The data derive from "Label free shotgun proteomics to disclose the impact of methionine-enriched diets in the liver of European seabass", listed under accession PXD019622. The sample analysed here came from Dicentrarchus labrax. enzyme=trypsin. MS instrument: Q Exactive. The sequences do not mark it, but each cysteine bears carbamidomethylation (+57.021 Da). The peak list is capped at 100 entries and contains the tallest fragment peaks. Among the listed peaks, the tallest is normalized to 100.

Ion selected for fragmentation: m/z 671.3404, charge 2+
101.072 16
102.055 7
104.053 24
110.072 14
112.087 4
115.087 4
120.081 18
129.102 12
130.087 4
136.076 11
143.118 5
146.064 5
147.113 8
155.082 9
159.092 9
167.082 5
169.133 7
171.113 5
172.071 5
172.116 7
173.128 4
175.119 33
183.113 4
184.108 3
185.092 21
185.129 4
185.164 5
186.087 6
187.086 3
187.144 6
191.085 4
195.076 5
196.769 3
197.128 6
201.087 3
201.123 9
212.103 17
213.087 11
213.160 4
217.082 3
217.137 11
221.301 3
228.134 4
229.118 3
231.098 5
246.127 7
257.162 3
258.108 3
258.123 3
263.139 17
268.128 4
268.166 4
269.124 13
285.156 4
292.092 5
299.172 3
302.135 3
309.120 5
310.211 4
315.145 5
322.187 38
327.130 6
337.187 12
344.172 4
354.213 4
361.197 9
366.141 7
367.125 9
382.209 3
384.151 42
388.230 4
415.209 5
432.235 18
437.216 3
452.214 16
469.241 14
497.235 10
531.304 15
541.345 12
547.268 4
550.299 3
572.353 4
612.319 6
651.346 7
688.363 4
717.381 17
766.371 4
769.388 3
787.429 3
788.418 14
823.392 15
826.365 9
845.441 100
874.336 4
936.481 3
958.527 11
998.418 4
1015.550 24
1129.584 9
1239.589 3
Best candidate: DPNGIGAWVAWR
Est. probability: 99%
Chemical formula: C62H88N18O16 | Mass error: +2.7 ppm | Backbone bonds with an ion: 10 of 11 | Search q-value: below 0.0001 | Precursor neutral mass: 1340.666 Da | Order not shown by the fragments: D1-P2
Peak annotations: 112.087 is imm. R-NH3, 143.118 is int. GI-CO, 159.092 is imm. W, 171.113 is int. GI, 172.071 is int. NG, 175.119 is y1, 184.108 is int. PN-CO, 185.092 is a2, 195.076 is b2-H2O, 212.103 is int. PN, 213.087 is b2, 228.134 is int. GIG, 258.123 is int. AW, 269.124 is int. PNG, 285.156 is int. NGI, 299.172 is int. GIGA, 309.120 is b3-H2O, 315.145 is int. GAW, 327.130 is b3, 344.172 is y2-NH3, 361.197 is y2, 366.141 is b4-H2O, 367.125 is b4-NH3, 382.209 is int. PNGI, 384.151 is b4, 415.209 is y3-NH3, 432.235 is y3, 469.241 is a5, 497.235 is b5, 531.304 is y4, 717.381 is y5, 788.418 is y6, 845.441 is y7, 958.527 is y8, 1015.550 is y9, 1129.584 is y10